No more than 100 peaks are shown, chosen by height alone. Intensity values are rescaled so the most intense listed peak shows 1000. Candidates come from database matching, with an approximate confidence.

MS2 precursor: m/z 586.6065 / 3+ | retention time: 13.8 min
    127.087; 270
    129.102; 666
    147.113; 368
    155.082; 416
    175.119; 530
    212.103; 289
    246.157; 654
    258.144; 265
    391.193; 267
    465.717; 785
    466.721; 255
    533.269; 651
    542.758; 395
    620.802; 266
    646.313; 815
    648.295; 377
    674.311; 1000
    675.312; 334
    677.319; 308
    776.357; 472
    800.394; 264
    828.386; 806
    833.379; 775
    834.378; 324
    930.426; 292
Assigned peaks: 127.087 internal PG-CO; 155.082 internal PG; 175.119 y1; 212.103 internal GPG; 391.193 y3; 465.717 y10^2; 533.269 y5; 542.758 y12^2; 646.313 a6; 648.295 y6; 674.311 b6; 675.312 b6+i; 677.319 y15-H2O^2; 776.357 y8; 800.394 a8; 828.386 b8; 833.379 y9; 834.378 y9+i; 930.426 y10
Putative peptide: RTEESAPGPGGADAASER [highly likely]
Formula: C69H112N24O30 | Precursor error: +0.0 ppm | Matched intensity: 79% | Cleavages seen: 8 of 17 | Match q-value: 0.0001 | Source protein: Multidrug and toxin extrusion protein 1 (Slc47a1, Q8K0H1) | Location: 3-20 | Precursor neutral mass: 1756.798 Da | Cleavage: one end was not made by the enzyme

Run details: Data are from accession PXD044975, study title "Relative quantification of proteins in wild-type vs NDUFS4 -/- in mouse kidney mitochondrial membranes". Organism: Mus musculus. Sample conditions: material: kidney mitochondrial membranes; genotype: wild type; health: healthy; time: age 4-5 weeks. The digest was prepared with trypsin. Recorded with HCD fragmentation (instrument: Q Exactive HF).